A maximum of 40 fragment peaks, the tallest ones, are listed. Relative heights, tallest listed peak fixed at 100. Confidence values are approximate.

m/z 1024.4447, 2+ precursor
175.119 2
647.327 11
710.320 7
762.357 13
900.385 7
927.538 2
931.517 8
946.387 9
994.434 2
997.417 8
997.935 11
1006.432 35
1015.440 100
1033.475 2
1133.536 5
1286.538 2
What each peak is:
175.119 y1
647.327 y6
710.320 y12^2
762.357 y7
900.385 b9
1015.440 prec-H2O^2
1033.475 y9
1286.538 b12
Shortlist:
  ASPSGNDRDDRDDAAC[Carbamidomethyl]LGR, probable
PTMs: carbamidomethylation on C16; Molecular formula: C77H126N30O34S; Monoisotopic mass: 2046.8773 Da; From protein: CrfX protein (PP_2086, Q88L49); Protein's organism: Pseudomonas putida; Precursor neutral mass: 2046.875 Da; Order not fixed by the main ion series: A1-D7, R8-D9, R11-D12, A14-G18

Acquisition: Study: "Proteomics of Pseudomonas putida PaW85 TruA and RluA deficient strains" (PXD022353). Organism of origin: Pseudomonas putida KT2440. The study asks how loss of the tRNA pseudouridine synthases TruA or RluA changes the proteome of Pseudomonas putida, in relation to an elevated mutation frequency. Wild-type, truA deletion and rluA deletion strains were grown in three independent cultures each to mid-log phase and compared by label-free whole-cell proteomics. Sample conditions: strain: PaW85 (KT2440 isogenic); material: whole cells; genotype: truA deletion; medium: M9 glucose + casamino acids; time: mid-log phase. The proteins had been digested by trypsin. Spectrometer: LTQ Orbitrap XL.